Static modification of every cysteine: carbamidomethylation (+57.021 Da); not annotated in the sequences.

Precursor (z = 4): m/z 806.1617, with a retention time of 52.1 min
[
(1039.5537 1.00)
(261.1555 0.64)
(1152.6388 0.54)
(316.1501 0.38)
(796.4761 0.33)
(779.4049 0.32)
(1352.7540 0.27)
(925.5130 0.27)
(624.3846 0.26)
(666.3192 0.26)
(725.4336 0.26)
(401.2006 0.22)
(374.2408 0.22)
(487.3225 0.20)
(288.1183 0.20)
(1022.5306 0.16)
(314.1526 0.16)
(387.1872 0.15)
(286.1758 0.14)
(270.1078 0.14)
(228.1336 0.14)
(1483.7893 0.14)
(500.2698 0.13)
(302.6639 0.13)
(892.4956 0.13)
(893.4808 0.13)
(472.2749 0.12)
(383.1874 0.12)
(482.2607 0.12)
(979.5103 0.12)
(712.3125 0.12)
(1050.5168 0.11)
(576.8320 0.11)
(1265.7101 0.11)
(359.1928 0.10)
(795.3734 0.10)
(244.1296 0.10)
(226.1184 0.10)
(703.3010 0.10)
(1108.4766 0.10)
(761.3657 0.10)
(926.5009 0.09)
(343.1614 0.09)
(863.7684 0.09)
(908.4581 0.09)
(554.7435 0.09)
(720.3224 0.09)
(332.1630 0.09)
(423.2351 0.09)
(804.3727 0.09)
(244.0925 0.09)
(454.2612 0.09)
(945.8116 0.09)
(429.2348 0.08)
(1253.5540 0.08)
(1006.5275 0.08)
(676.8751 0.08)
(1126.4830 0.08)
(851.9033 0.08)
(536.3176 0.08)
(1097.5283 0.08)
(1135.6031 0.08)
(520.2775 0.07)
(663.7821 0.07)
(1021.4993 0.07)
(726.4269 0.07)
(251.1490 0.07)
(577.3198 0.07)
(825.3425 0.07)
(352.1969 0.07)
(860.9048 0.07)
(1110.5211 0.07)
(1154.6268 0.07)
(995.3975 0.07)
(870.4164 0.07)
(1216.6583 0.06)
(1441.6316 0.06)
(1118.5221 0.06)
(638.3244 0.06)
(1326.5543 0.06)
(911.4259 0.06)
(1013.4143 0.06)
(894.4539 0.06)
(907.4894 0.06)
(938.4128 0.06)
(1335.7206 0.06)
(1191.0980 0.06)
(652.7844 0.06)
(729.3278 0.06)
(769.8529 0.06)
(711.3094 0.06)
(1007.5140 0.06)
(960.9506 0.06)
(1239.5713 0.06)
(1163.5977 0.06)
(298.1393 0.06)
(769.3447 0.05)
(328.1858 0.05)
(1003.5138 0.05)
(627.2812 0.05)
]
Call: LATDVLNDWSHNATSLMSLINEATHLINK
Match confidence: secure, 99%
Bond coverage: 17 of 28; Observed mass: 3220.618 Da; Stretches of unproven order: L1-T3, N7-T14, S15-L16, N28-K29
Annotated peaks:
m/z 261.1555: y2
m/z 374.2408: y3
m/z 487.3225: y4
m/z 624.3846: y5
m/z 725.4336: y6
m/z 796.4761: y7
m/z 925.5130: y8
m/z 1039.5537: y9
m/z 520.2775: y9^2
m/z 1152.6388: y10
m/z 576.8320: y10^2
m/z 1265.7101: y11
m/z 1352.7540: y12
m/z 676.8751: y12^2
m/z 1483.7893: y13
m/z 870.4164: y23^3
m/z 286.1758: b3
m/z 401.2006: b4
m/z 500.2698: b5
m/z 769.8529: b14^2
m/z 244.1296: y2-NH3
m/z 907.4894: y8-H2O
m/z 454.2612: y8-H2O^2
m/z 1022.5306: y9-NH3
m/z 1135.6031: y10-NH3
m/z 1335.7206: y12-NH3
m/z 383.1874: b4-H2O
m/z 482.2607: b5-H2O
m/z 1097.5283: b10-H2O
m/z 761.3657: b14-NH3^2
m/z 804.3727: b15-H2O^2
m/z 860.9048: b16-H2O^2
m/z 472.2749: a5
m/z 228.1336: LN internal
m/z 244.0925: NE internal
m/z 251.1490: HL internal
m/z 270.1078: ATD-H2O internal
m/z 288.1183: ATD internal
m/z 298.1393: TDV-H2O internal
m/z 314.1526: SLM-H2O internal
m/z 316.1501: TDV internal
m/z 328.1858: DVL internal
m/z 332.1630: SLM internal
m/z 343.1614: LND internal
m/z 352.1969: THL internal
m/z 387.1872: ATDV internal
m/z 423.2351: ATHL internal
m/z 429.2348: TDVL internal

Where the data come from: The biological material was derived from Echinococcus multilocularis. Sample details: material: metacestode vesicle tissue; method: nanoLC C18, Q Exactive, data-dependent label-free. The protease used was trypsin. Dissociation method: HCD.